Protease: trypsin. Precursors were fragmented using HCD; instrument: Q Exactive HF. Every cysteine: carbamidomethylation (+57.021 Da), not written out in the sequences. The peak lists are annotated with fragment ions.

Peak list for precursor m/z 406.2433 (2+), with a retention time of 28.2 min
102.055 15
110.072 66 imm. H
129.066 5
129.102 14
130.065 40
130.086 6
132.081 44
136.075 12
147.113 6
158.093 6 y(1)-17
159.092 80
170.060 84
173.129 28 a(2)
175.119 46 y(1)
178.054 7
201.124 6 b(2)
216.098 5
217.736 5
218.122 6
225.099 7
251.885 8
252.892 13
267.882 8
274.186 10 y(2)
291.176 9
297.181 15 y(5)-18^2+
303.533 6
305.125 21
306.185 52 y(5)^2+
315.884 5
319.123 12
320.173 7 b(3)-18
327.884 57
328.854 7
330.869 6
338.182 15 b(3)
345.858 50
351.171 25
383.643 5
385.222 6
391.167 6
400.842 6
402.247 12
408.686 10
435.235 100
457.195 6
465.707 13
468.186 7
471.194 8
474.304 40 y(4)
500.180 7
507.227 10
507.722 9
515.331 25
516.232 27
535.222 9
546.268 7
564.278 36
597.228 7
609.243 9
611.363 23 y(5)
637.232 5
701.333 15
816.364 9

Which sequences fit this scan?
1. SLHSIVR	85%
2. anything else	15%

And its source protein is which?
Stage IV sporulation protein A (DFP98_13319, A0A3D9IA66, Cohnella phaseoli), residues 448 to 454 (other genes whose proteins hold it: 1).